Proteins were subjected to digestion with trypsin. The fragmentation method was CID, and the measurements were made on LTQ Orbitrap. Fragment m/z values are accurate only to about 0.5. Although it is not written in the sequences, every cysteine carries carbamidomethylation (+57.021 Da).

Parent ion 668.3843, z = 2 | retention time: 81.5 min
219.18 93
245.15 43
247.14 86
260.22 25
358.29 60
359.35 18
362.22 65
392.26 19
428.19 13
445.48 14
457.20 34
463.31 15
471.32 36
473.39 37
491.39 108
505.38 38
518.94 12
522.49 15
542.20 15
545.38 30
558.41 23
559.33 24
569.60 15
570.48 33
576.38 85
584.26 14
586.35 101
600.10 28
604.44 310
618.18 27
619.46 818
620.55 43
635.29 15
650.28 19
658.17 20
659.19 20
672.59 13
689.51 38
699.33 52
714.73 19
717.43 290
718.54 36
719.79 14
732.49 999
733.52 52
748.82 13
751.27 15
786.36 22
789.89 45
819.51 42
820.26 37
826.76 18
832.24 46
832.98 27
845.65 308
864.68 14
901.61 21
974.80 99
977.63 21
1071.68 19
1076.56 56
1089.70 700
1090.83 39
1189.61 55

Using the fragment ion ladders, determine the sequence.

The precursor at m/z 668.3843, charge 2+, has a neutral mass of 1334.754 Da.

y ions: C-terminus first, starting mass water plus a proton (19.018):
y2 260.22: +241.20 = perhaps K/Q + L/I (order unknown)
y? 619.46: +359.24 = unidentified residues
y? 732.49: +113.03 = L/I
y? 845.65: +113.16 = L/I
y? 974.80: +129.15 = E
y? 1089.70: +114.90 = D
Whole peptide (MH+) minus the last y ion: 246.06 = perhaps D + M, or F + V, or M(+15.99) + V (order unknown)

b series from the N-terminal end, starting value H+ (1.007):
b2 247.14: +246.13 = perhaps D + M, or F + V, or M(+15.99) + V (order unknown)
b3 362.22: +115.08 = D
b4 491.39: +129.17 = E
b5 604.44: +113.05 = L/I
b6 717.43: +112.99 = L/I
b8 977.63: +260.20 = perhaps E + M, or F + L/I, or L/I + M(+15.99), or P + Y (order unknown)
b9 1076.56: +98.93 = V
b10 1189.61: +113.05 = L/I
Mass difference, last b ion to MH+ minus H2O: 128.14 = K/Q

Partial sequence: {246.13}DELL{260.20}VL(K/Q). L is written for L/I.

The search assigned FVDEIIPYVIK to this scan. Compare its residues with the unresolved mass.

Gap 246.13 -> FV (246.137)
Gap 260.20 -> PY (260.116)
Whole peptide: calculated 1334.749 Da, measured 1334.754.

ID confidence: 99%
Identified fragments: 260.22: y2; 619.46: y5; 732.49: y6; 845.65: y7; 974.80: y8; 1089.70: y9; 545.38: y9^2; 247.14: b2; 362.22: b3; 491.39: b4; 604.44: b5; 717.43: b6; 977.63: b8; 1076.56: b9; 1189.61: b10; 505.38: y4-17; 473.39: b4-18; 586.35: b5-18; 699.33: b6-18; 219.18: a2; 576.38: a5; 689.51: a6; 620.55: y5 iso1; 718.54: b6 iso1; 733.52: y6 iso1; 1090.83: y9 iso1